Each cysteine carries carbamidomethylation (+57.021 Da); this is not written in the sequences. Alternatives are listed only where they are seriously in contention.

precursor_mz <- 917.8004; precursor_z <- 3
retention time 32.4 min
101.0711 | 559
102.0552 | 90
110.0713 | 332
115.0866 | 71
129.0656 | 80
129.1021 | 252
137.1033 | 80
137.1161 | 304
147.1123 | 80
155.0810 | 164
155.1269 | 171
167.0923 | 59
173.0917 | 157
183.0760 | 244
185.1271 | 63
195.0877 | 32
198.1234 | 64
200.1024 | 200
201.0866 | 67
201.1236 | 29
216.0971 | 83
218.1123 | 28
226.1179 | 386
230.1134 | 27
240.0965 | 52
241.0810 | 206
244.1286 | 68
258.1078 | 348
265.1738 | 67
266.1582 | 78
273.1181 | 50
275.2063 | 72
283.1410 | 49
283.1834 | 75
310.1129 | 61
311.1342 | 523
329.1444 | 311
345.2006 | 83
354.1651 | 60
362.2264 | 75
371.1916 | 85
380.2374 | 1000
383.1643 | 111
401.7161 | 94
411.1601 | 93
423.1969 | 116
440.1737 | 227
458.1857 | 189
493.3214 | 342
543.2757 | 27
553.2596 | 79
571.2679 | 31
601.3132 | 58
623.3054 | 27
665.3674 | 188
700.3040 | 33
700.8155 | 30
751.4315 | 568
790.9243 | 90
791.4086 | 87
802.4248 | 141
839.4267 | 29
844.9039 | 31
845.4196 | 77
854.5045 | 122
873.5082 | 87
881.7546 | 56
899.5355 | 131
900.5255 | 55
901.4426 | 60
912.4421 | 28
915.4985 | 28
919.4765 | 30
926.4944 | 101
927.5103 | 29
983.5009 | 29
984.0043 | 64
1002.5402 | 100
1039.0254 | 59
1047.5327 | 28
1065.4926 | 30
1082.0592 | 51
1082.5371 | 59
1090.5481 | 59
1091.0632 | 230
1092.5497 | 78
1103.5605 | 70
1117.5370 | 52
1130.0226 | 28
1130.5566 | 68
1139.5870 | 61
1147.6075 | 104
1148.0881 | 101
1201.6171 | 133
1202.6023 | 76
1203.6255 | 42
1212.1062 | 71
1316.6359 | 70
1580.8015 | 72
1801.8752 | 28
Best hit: EAQELSQNSAIK(+8.01)QDAQSLHGDIPQK(+8.01)
P(correct): 0.99
Modifications: a heavy SILAC label on K12 and a heavy SILAC label on K25; Formula: C102[13C]12H187N31[15N]4O43; Share of listed intensity explained: 70%; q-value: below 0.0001; Protein: Nucleolar RNA helicase 2 (DDX21, Q9NR30); Residues the ladder does not order: E1-A2, S9-I11, K12-Q13, A15-Q16, G20-D21
Assignments: Imm-Q 101.0711, a1+ 102.0552, Imm-H 110.0713, y1-H2O+ 137.1161, y1+ 155.1269, int. HG-CO 167.0923, a2+ 173.0917, b2-H2O+ 183.0760, int. AI 185.1271, int. HG 195.0877, int. PQ-CO 198.1234, int. AQ 200.1024, b2+ 201.0866, int. LS 201.1236, int. SQ 216.0971, int. PQ 226.1179, int. QE-CO 230.1134, int. QE-H2O 240.0965, int. QE 258.1078, y2-H2O+ 265.1738, y2-NH3+ 266.1582, int. NSA 273.1181, y2+ 283.1834, int. HGD 310.1129, b3-H2O+ 311.1342, b3+ 329.1444, y3-H2O+ 362.2264, int. QEL 371.1916, y3+ 380.2374, y7++ 401.7161, int. LHGD 423.1969, b4-H2O+ 440.1737, b4+ 458.1857, y4+ 493.3214, a5+ 543.2757, b5-H2O+ 553.2596, b5+ 571.2679, y11++ 601.3132, y6+ 665.3674, y14++ 790.9243, y7+ 802.4248, y8+ 915.4985, y17++ 926.4944, y18++ 983.5009, y18++ iso1 984.0043, y9+ 1002.5402, y19-NH3++ 1039.0254, y19++ 1047.5327, y20-H2O++ 1082.0592, y20-NH3++ 1082.5371, y20++ 1091.0632, b21++ 1130.0226, y21++ 1147.6075, y11+ 1201.6171, y22-NH3++ 1203.6255, y22++ 1212.1062, y12+ 1316.6359, y14+ 1580.8015

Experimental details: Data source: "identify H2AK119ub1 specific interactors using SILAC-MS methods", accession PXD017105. Species sampled: Homo sapiens. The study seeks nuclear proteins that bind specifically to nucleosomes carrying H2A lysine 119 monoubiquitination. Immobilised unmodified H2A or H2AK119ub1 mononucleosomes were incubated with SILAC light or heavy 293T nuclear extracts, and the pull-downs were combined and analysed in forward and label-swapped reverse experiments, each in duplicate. Experimental condition: strain: HEK293T; material: nuclear extract pull-down; extract: mononucleosome pull-down, in-gel digest; bait: H2AK119ub1 mononucleosome and unmodified H2A mononucleosome mixed. Proteins were proteolysed with trypsin. MS instrument: Q Exactive | fragmentation: HCD.